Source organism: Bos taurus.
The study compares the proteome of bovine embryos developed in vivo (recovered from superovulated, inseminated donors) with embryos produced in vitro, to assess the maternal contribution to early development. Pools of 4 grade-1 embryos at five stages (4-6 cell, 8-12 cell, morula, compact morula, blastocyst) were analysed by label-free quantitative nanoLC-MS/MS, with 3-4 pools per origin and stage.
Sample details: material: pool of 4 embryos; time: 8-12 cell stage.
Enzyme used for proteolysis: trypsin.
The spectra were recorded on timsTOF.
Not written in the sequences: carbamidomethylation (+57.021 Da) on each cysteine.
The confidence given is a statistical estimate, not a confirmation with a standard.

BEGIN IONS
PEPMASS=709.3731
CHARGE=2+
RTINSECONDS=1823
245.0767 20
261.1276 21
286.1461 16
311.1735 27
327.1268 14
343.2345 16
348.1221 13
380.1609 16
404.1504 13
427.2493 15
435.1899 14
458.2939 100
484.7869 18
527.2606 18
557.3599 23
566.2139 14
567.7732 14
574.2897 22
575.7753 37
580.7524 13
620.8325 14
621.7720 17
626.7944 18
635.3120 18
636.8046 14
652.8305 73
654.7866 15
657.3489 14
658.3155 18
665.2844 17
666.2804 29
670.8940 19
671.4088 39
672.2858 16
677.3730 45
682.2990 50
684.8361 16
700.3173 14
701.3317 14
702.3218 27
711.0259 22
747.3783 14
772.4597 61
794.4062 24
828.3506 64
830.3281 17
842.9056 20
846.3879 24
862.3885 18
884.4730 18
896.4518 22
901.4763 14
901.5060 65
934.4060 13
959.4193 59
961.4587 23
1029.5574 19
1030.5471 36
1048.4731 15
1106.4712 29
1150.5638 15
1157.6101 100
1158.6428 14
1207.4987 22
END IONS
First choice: IM[Oxidation]QQETNVPTLK
How sure: 99%
Mods: oxidation on M2 | Precursor mass error: +2.4 ppm | Cleavages seen: 8 of 11 | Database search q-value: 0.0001 | Source protein: Nuclear FMR1 interacting protein 2 (NUFIP2, A0AAA9TDA2) | Precursor neutral mass: 1416.732 Da | Stretches of unproven order: P9-K12
Labelled peaks: 261.1276 (b2); 311.1735 (NVP internal); 343.2345 (y3-H2O); 458.2939 (y4); 557.3599 (y5); 620.8325 (y11-CH4SO^2); 652.8305 (y11^2); 671.4088 (y6); 677.3730 (precursor-CH4SO^2); 772.4597 (y7); 884.4730 (y8-NH3); 896.4518 (b8-CH4SO); 901.5060 (y8); 1029.5574 (y9); 1157.6101 (y10)